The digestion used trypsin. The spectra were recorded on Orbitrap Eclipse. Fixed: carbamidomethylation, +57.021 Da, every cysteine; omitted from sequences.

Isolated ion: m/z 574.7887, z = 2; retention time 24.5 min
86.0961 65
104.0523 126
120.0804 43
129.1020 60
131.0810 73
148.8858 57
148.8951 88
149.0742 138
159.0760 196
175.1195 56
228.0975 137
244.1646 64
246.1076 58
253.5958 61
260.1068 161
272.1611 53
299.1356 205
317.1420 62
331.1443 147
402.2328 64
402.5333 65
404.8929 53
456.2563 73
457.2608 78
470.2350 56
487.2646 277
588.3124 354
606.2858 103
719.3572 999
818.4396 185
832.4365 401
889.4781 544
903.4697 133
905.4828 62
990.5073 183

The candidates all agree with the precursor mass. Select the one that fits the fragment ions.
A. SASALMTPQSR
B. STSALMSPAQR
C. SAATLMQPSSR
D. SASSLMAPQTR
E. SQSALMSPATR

Candidate A.

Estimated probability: 99%
Assignments: 175.1195: y_1; 487.2646: y_4; 588.3124: y_5; 719.3572: y_6; 832.4365: y_7; 903.4697: y_8; 990.5073: y_9; 159.0760: b_2; 246.1076: b_3; 317.1420: b_4; 470.2350: y_4-NH3; 228.0975: b_3-H2O; 299.1356: b_4-H2O; 131.0810: a_2; 272.1611: SAL internal; 86.0961: imm(L/I); 104.0523: imm(M)